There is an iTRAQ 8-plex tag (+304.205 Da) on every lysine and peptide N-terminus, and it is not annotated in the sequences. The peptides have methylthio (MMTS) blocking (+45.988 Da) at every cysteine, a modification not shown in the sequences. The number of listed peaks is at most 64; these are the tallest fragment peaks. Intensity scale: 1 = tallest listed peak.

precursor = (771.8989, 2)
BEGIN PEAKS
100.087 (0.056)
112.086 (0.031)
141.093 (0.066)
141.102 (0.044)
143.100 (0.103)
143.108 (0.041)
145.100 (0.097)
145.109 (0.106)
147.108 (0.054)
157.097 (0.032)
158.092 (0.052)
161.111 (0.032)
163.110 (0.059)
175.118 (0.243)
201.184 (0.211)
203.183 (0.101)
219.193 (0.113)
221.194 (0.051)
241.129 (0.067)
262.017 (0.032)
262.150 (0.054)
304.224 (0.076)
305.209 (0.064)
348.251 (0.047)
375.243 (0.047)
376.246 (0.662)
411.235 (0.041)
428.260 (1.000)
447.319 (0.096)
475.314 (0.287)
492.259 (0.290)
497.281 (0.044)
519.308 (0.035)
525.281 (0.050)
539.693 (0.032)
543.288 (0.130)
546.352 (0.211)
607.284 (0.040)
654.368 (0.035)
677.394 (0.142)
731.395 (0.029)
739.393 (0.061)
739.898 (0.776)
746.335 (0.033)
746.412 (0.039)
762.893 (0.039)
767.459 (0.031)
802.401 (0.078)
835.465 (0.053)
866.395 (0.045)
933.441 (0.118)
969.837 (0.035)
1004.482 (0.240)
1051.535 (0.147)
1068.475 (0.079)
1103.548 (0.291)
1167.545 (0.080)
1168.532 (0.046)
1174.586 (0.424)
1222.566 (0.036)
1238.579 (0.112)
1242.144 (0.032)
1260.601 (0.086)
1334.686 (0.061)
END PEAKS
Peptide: AVAMSATDGLM[Oxidation]R, probability 99%
Chemical formula: C56[13C]7H111N18[15N]O21S2
Mass error: -1.0 ppm
Explained intensity: 66%
Bond coverage: 8 of 11
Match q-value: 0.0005
Matched peaks: 112.09 R-NH3 immonium; 158.09 y1-NH3; 175.12 y1; 305.21 intact tag; 348.25 a1; 376.25 b1; 428.26 y4-CH4SO; 447.32 a2; 475.31 b2; 492.26 y4; 543.29 y5-CH4SO; 546.35 b3; 607.28 y5; 677.39 b4; 739.90 precursor-CH4SO 2+; 746.41 b5-H2O; 762.89 precursor-H2O 2+; 802.40 y8-CH4SO; 835.47 b6; 866.40 y8; 933.44 y9-CH4SO; 1004.48 y10-CH4SO; 1051.54 b8; 1068.48 y10; 1103.55 y11-CH4SO; 1167.55 y11

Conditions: This sample is of Triticum aestivum origin. The proteins were cleaved with trypsin. Mass spectrometer used: Q Exactive HF.